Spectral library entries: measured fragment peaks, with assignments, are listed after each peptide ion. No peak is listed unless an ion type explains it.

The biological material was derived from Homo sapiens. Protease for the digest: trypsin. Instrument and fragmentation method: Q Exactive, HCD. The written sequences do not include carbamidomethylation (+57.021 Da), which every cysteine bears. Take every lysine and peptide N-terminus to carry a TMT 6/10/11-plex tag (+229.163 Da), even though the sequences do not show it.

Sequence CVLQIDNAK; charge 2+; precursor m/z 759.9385
230.170	100	tag ion
362.205	22	a1
376.275	33	y1
390.200	60	b1
447.312	17	y2
461.274	17	a2
489.269	40	b2
561.355	41	y3
602.353	22	b3
676.388	14	y4
730.409	31	b4
789.468	7	y5
900.498	5	y6-NH3
917.529	8	y6
958.521	19	b6
1030.607	7	y7
Assignment confidence: near certain